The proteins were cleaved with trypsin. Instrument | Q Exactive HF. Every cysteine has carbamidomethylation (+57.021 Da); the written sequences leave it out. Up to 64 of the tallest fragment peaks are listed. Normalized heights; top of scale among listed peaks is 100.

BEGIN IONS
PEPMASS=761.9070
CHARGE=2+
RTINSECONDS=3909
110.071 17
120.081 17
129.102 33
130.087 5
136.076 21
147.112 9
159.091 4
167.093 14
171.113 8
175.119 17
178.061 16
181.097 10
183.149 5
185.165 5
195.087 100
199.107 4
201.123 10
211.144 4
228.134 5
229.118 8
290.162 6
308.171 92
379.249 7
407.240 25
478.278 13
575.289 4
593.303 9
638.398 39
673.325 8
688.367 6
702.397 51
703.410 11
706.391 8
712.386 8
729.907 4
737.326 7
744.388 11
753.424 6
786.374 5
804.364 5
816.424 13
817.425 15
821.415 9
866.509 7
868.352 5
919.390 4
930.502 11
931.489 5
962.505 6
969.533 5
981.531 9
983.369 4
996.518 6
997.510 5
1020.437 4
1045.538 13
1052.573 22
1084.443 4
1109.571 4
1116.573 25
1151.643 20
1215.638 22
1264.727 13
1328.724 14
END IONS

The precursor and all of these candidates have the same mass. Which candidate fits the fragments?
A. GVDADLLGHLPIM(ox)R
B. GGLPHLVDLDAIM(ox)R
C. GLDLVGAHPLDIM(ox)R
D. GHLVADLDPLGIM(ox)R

GHLVADLDPLGIM(ox)R, candidate D.

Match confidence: firm, 99%
Assigned peaks:
y1	175.119
y6	702.397
y7	817.425
y8	930.502
y9	1045.538
y10	1116.573
y11	1215.638
y12	1328.724
b2	195.087
b3	308.171
b4	407.240
b5	478.278
b6	593.303
b7	706.391
b8	821.415
y6-CH4SO	638.398
y7-CH4SO	753.424
y8-CH4SO	866.509
y9-CH4SO	981.531
y10-CH4SO	1052.573
y11-CH4SO	1151.643
y12-CH4SO	1264.727
b3-H2O	290.162
b6-H2O	575.289
a2	167.093
prec-CH4SO(2+)	729.907
internal VA	171.113
internal DL-CO	201.123
internal DL	229.118
immonium H	110.071
Another precursor seems to contribute: IPSAVGYQPTLATDMGTM(ox)QER, charge 3, m/z 761.36; its peaks: b2 211.144, b7 688.367, y6 737.326, b8 816.424, y9 1084.443